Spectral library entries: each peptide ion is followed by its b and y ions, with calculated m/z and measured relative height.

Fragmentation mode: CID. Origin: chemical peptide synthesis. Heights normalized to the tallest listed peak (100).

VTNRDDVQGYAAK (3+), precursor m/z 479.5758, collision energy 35
201.123	9	b2
218.150	3	y2
289.187	3	y3
319.169	15	y6(2+)
351.164	11	b6(2+)
368.703	10	y7(2+)
400.698	39	b7(2+)
426.217	4	y8(2+)
452.250	9	y4
464.728	44	b8(2+)
471.267	43	b4
493.239	2	b9(2+)
509.272	72	y5
561.781	2	y10(2+)
574.770	6	b10(2+)
586.294	4	b5
610.289	16	b11(2+)
618.802	100	y11(2+)
637.330	57	y6
645.807	14	b12(2+)
669.326	57	y12(2+)
701.321	22	b6
736.399	3	y7
800.390	19	b7

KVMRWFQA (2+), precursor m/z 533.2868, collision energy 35
218.114	10	y2
228.171	10	b2
351.199	2	b5(2+)
359.211	4	b3
365.182	6	y3
419.705	6	y6(2+)
424.734	21	b6(2+)
469.239	8	y7(2+)
488.763	100	b7(2+)
515.312	58	b4
701.392	12	b5
707.362	12	y5
838.403	88	y6
848.460	48	b6
937.471	73	y7

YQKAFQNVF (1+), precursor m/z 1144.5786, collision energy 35
420.224	2	b3
491.261	6	b4
507.256	2	y4
638.330	12	b5
654.325	3	y5
725.362	2	y6
766.388	18	b6
853.457	32	y7
880.431	17	b7
979.500	100	b8
981.515	3	y8

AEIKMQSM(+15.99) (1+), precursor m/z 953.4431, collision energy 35
314.171	8	b3
381.144	4	y3
442.266	24	b4
512.184	26	y4
573.307	70	b5
640.279	44	y5
701.365	90	b6
753.363	100	y6
788.397	79	b7
882.406	1	y7

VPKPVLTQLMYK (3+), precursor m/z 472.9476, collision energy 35
197.128	2	b2
310.176	6	y2
317.718	12	b6(2+)
341.683	4	y5(2+)
368.242	10	b7(2+)
392.207	19	y6(2+)
432.271	11	b8(2+)
441.217	11	y3
448.749	4	y7(2+)
488.813	7	b9(2+)
521.345	5	b5
546.810	2	y9(2+)
554.301	20	y4
610.857	16	y10(2+)
634.429	12	b6
635.865	7	b11(2+)
659.384	100	y11(2+)
682.359	16	y5
735.476	4	b7
783.407	13	y6
863.535	1	b8
1092.612	2	y9

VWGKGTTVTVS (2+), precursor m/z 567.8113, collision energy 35
205.118	4	y2
286.155	8	b2
306.166	5	y3
343.176	1	b3
365.698	2	b7(2+)
405.234	2	y4
415.232	2	b8(2+)
425.237	2	y9(2+)
465.756	13	b9(2+)
471.271	7	b4
506.282	32	y5
515.290	100	b10(2+)
518.277	8	y10(2+)
528.293	1	b5
629.341	4	b6
730.388	4	b7
792.446	3	y8
829.457	17	b8
849.468	21	y9
930.504	19	b9

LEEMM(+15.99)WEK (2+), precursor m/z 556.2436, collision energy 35
243.134	26	b2
276.155	2	y2
372.177	6	b3
435.180	1	y6(2+)
462.235	8	y3
499.702	2	y7(2+)
503.217	2	b4
609.270	10	y4
650.252	3	b5
740.311	21	y5
836.332	2	b6
869.353	100	y6
965.374	9	b7
998.396	9	y7

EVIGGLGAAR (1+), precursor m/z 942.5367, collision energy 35
317.193	2	y3
342.202	2	b3
374.215	7	y4
399.224	5	b4
456.245	7	b5
487.299	5	y5
544.320	9	y6
569.329	3	b6
601.342	13	y7
626.351	4	b7
697.388	23	b8
714.426	10	y8
768.425	6	b9
813.494	100	y9

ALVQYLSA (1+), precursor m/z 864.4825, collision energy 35
412.255	3	b4
453.234	2	y4
575.319	22	b5
581.293	7	y5
680.361	4	y6
688.403	100	b6
775.435	62	b7
793.445	2	y7

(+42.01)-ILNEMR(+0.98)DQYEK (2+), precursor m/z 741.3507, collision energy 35
269.186	4	b2
276.155	15	y2
341.656	3	y5(2+)
383.229	10	b3
439.219	35	y3
458.216	2	b7(2+)
512.271	41	b4
550.240	9	y8(2+)
567.277	20	y4
607.261	48	y9(2+)
643.312	43	b5
663.803	100	y10(2+)
668.298	6	b10(2+)
682.304	59	y5
800.397	3	b6
839.389	32	y6
915.424	9	b7
970.430	56	y7
1043.483	10	b8
1099.472	14	y8
1206.546	19	b9
1213.515	15	y9
1326.599	4	y10
1335.589	19	b10

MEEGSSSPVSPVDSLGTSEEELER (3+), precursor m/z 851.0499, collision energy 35
261.090	13	b2
304.162	9	y2
390.133	22	b3
417.246	13	y3
447.154	9	b4
534.186	26	b5
546.288	17	y4
581.783	9	y10(2+)
621.218	39	b6
625.299	9	y11(2+)
675.331	30	y5
682.812	17	y12(2+)
708.250	91	b7
732.347	9	y13(2+)
780.873	30	y14(2+)
804.373	30	y6
805.303	100	b8
824.389	43	y15(2+)
873.923	4	y16(2+)
891.405	35	y7
904.372	78	b9
922.450	78	y17(2+)
965.966	9	y18(2+)
991.404	57	b10
992.453	39	y8
1009.482	13	y19(2+)
1049.475	78	y9
1052.998	4	y20(2+)
1081.508	13	y21(2+)
1146.030	26	y22(2+)
1162.559	9	y10
1187.525	39	b12
1249.591	9	y11
1302.552	9	b13
1389.584	22	b14
1502.668	4	b15

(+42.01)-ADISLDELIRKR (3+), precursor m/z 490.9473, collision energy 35
229.082	3	b2
342.166	8	b3
343.245	2	y5(2+)
407.767	5	y6(2+)
429.198	4	b4
465.280	6	y7(2+)
521.822	17	y8(2+)
565.338	100	y9(2+)
621.880	19	y10(2+)
657.309	1	b6
679.394	42	y11(2+)

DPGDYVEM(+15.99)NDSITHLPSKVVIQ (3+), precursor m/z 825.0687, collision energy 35
260.160	6	y2
270.108	8	b3
337.216	1	y6(2+)
359.229	2	y3
385.135	26	b4
442.284	3	y8(2+)
458.297	2	y4
510.814	12	y9(2+)
548.199	31	b5
561.338	8	y10(2+)
586.392	5	y5
617.880	5	y11(2+)
647.267	57	b6
661.396	15	y12(2+)
673.424	7	y6
718.909	14	y13(2+)
770.477	76	y7
775.930	23	y14(2+)
776.310	100	b7
795.822	37	b14(2+)
849.448	28	y15(2+)
852.365	83	b15(2+)
883.561	19	y8
900.891	13	b16(2+)
913.969	92	y16(2+)
923.345	16	b8
944.407	27	b17(2+)
963.504	80	y17(2+)
1008.454	16	b18(2+)
1020.620	10	y9
1037.388	13	b9
1045.035	71	y18(2+)
1057.989	20	b19(2+)
1102.549	20	y19(2+)
1107.523	74	b20(2+)
1121.668	7	y10
1131.060	18	y20(2+)
1152.415	13	b10
1164.065	62	b21(2+)
1179.586	5	y21(2+)
1234.752	2	y11
1239.447	5	b11
1321.784	3	y12
1352.531	4	b12
1436.811	3	y13
1453.579	3	b13
1590.638	1	b14
1703.722	3	b15

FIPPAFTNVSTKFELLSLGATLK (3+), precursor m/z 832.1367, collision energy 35
489.303	6	y5
1032.064	6	b19(2+)
1069.099	11	y20(2+)
1117.625	100	y21(2+)